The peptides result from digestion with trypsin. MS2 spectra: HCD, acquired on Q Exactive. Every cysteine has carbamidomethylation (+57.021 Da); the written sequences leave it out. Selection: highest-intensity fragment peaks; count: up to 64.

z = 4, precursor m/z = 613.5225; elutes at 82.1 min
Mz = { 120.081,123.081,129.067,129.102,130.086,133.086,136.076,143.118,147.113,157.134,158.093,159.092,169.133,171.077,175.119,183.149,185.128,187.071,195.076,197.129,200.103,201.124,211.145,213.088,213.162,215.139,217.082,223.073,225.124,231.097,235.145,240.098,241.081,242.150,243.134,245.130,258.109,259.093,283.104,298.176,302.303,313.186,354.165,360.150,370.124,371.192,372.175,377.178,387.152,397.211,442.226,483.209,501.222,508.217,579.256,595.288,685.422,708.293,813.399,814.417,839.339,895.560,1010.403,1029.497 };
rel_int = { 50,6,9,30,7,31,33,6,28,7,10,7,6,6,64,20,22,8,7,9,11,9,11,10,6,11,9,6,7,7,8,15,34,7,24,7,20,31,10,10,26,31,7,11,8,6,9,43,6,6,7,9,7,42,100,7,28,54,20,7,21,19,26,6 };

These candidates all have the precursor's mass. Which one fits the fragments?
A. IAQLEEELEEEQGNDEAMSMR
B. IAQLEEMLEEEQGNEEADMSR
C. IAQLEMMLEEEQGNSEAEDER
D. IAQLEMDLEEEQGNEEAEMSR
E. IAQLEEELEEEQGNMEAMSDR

E - IAQLEEELEEEQGNMEAMSDR. How many b and y ions does each candidate match? 6 for A, 6 for B, 3 for C, 4 for D and 10 for E.

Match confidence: secure, 99%
Peak assignments:
- 157.13: a2
- 158.09: y1-NH3
- 175.12: y1
- 185.13: b2
- 200.10: int. AQ
- 215.14: int. LE-CO
- 225.12: int. LE-H2O
- 231.10: int. EE-CO
- 240.10: int. EQ-H2O
- 241.08: int. EE-H2O
- 242.15: int. QL
- 243.13: int. LE
- 258.11: int. EQ
- 259.09: int. EE
- 313.19: b3
- 354.17: int. LEE-H2O
- 360.15: y3-NH3
- 371.19: int. QLE
- 372.18: int. LEE
- 377.18: y3
- 387.15: int. EEQ
- 442.23: int. AQLE
- 501.22: int. LEEE
- 508.22: y4
- 579.26: y5
- 708.29: y6
- 813.40: b7
- 839.34: y7
- 1010.40: y9